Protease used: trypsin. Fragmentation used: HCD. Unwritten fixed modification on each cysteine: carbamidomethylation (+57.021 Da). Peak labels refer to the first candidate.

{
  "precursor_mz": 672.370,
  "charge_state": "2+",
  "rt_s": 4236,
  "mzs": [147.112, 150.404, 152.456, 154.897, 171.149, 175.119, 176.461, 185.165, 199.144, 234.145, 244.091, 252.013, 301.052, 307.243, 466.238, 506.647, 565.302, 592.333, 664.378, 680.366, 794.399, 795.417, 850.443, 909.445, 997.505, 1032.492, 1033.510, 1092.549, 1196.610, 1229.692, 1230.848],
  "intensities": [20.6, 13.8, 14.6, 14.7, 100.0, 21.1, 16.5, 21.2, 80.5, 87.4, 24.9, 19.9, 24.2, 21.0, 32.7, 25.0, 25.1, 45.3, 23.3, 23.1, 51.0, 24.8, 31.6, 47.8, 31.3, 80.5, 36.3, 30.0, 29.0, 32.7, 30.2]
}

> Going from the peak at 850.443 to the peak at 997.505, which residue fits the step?
The match is phenylalanine (F): gap 147.062, residue mass 147.068.

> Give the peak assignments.
147.11 -> y1 | 171.15 -> a2 | 199.14 -> b2 | 234.15 -> y2 | 466.24 -> y8^2+ | 664.38 -> b6 | 680.37 -> y6 | 794.40 -> y7 | 850.44 -> b8 | 997.51 -> b9 | 1032.49 -> y9

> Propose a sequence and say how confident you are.
VVITHNADFLSK - 0.99

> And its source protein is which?
NadR/Ttd14 AAA domain-containing protein (B9G79_07265, A0A1Z3N7F6, Bdellovibrio bacteriovorus), residues 165 to 176.

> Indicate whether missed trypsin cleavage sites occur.
Zero missed sites.

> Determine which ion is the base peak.
That peak, m/z 171.149, is a2: the first 2 residues (VV), charge 1+, minus CO.

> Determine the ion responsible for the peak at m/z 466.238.
What appears at m/z 466.238 is y8^2+, namely the last 8 residues (HNADFLSK), charge 2+.